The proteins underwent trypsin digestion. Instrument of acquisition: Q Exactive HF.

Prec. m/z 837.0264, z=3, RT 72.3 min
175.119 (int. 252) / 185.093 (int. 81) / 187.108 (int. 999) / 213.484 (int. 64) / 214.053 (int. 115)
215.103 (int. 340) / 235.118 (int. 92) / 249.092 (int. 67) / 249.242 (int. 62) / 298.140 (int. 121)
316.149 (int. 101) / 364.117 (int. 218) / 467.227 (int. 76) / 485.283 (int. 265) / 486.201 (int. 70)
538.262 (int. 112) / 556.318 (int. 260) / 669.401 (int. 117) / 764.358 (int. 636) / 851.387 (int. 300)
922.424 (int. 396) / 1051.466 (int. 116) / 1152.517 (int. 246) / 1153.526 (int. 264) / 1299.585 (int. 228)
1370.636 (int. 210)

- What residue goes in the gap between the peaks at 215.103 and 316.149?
  Taking the difference yields 101.046, in agreement with threonine (T), residue mass 101.048.

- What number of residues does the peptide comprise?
  It contains 22 residues.

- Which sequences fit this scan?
  DVTM[+15.9949]DFGYGHAFTEASPEAYER
Conf.: 0.99

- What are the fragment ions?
  a2	187.108
y6	764.358
y8	922.424
b2	215.103
y7	851.387
y10 isotope	1153.526
y1	175.119
y10	1152.517
y11	1299.585
int TM[+15.9949]D	364.117
y12	1370.636
b3-H2O	298.140
y9	1051.466
y4	538.262
b3	316.149
int SP	185.093
y3	467.227
int TM[+15.9949]	249.092

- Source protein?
  Glucose-6-phosphate 1-dehydrogenase (zwf, A0A147EZU8, Microbacterium testaceum), residues 428 to 449 (shared; other genes: 2).

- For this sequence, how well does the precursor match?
  Theoretical m/z 837.0253; mass error +1.4 ppm.